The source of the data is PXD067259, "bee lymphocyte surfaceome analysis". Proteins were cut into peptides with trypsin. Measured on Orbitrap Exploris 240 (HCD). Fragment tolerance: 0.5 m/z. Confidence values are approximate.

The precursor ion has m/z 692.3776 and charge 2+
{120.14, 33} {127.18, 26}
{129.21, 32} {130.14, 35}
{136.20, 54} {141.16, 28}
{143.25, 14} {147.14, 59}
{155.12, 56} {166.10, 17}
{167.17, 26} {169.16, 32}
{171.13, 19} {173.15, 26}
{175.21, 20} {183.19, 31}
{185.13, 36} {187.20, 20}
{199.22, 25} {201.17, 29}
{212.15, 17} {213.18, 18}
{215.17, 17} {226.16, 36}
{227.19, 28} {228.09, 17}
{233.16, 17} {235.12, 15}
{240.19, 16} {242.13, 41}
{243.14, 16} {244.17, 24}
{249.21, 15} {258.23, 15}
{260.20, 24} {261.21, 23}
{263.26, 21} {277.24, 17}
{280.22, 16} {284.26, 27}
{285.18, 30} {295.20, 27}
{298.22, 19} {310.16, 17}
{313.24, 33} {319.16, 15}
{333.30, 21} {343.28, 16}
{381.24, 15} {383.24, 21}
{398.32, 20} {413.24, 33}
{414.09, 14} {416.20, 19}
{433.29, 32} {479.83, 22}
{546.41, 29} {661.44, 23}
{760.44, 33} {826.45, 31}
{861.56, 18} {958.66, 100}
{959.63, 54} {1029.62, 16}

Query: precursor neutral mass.
With 1.00728 as the proton mass, (m/z − 1.00728) × 2 = 1382.741 Da.

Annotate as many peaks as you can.
y1 (147.14) | y3 (319.16) | y4 (433.29) | y5 (546.41) | y6 (661.44) | y7 (760.44) | y8 (861.56) | y9 (958.66) | y9++ (479.83) | y10 (1029.62) | b2 (201.17) | b3 (258.23) | y1-H2O (129.21) | y1-NH3 (130.14) | y4-NH3 (416.20) | b2-H2O (183.19) | b3-H2O (240.19) | a2 (173.15) | a5 (398.32) | y9 isotope (959.63)

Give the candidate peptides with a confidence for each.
{"LSGPAPTVDINTAK": "confident"}

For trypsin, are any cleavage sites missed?
Zero.

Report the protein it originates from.
tRNA (uracil(54)-C(5))-methyltransferase (LOC100578201, A0A7M7LN43), residues 868 to 881.